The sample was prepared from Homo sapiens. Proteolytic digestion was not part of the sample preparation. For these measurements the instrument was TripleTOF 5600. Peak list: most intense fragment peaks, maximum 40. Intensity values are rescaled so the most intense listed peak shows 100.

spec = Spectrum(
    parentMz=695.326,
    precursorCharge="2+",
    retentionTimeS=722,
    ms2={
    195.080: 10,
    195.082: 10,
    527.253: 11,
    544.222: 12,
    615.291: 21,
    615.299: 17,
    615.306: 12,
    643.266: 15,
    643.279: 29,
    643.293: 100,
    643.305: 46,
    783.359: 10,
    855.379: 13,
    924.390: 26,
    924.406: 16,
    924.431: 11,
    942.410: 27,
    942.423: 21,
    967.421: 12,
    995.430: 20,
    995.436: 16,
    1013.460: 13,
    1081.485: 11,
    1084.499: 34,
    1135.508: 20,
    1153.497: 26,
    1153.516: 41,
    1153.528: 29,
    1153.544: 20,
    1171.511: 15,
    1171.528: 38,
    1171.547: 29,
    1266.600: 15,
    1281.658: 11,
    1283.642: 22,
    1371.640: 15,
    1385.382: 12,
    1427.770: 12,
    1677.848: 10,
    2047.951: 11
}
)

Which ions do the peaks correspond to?
195.082 -> b2; 615.299 -> a6; 643.279 -> b6; 855.379 -> b8; 924.390 -> b9-H2O; 942.410 -> b9; 967.421 -> y10; 995.430 -> b10-H2O; 1013.460 -> b10; 1084.499 -> b11; 1153.497 -> b12-H2O; 1171.511 -> b12; 1266.600 -> b13-H2O

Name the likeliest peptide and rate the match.
GHVEGYPDSAASLS 99%

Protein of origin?
Disintegrin and metalloproteinase domain-containing protein 8 (ADAM8, P78325), residues 109 to 122.

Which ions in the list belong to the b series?
b2, b6, b8, b9, b10, b11 and b12.